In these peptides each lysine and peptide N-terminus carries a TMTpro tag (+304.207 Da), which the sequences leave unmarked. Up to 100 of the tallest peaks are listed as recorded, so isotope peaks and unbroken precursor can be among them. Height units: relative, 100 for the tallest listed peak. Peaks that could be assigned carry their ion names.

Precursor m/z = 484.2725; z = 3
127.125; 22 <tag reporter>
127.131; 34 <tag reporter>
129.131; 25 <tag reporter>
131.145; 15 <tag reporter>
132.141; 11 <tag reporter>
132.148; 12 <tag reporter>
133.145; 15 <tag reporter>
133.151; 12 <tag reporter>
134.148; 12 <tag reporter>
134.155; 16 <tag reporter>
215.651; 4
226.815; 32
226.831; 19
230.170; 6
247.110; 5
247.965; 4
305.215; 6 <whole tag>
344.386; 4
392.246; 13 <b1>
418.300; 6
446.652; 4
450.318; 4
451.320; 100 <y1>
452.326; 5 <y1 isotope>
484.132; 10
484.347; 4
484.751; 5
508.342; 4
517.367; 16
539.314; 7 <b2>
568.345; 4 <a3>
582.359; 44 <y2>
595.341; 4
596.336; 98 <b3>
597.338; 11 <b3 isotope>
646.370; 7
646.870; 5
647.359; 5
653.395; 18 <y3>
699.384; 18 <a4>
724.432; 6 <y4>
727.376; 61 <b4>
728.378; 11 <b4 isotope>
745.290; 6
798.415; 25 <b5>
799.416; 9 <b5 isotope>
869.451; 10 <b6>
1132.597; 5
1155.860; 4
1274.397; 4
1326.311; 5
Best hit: SFGMAAMK [secure, 99%]
Modified residues: only the fixed ones
Monoisotopic mass: 1449.7969 Da
Bond coverage: 7 of 7
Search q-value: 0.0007
From protein: Probable outer membrane protein (ompA, Q6MK00)
Organism: Bdellovibrio bacteriovorus
Precursor neutral mass: 1449.796 Da

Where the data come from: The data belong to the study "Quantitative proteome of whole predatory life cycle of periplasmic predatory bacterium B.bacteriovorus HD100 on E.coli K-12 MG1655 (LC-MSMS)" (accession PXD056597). Organism of origin: Bdellovibrio bacteriovorus HD100. Conditions of this sample: strain: HD100 and K-12 MG1655; material: cell pellet; genotype: wild type; medium: Ca/HEPES buffer. The proteins underwent trypsin digestion. Mass spectrometer: Orbitrap Fusion Lumos.